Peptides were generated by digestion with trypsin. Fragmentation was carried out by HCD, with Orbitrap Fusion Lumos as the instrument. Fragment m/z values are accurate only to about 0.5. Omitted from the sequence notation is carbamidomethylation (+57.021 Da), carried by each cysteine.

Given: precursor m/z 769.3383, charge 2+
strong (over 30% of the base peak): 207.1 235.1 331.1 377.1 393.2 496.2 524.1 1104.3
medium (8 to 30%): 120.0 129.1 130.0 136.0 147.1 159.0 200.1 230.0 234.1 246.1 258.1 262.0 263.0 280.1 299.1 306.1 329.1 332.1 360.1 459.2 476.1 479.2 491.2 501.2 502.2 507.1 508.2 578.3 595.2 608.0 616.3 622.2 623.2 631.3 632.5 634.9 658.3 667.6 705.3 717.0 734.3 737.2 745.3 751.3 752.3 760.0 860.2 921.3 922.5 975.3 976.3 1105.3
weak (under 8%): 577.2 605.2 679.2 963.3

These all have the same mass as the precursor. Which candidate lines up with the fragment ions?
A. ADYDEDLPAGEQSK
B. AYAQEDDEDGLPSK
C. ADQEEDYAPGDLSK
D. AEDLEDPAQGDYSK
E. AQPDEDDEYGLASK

Choice B, AYAQEDDEDGLPSK. b and y ions that find a matching peak: 5 for A, 13 for B, 5 for C, 3 for D and 4 for E.

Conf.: confident
Marked peaks: y(1)-H2O = 129.1 | immonium Y = 136.0 | y(1) = 147.1 | a(2) = 207.1 | y(2) = 234.1 | b(2) = 235.1 | b(3) = 306.1 | y(3) = 331.1 | y(5) = 501.2 | y(6) = 616.3 | y(7) = 745.3 | y(8) = 860.2 | y(9) = 975.3 | y(9) iso1 = 976.3 | y(10) = 1104.3 | y(10) iso1 = 1105.3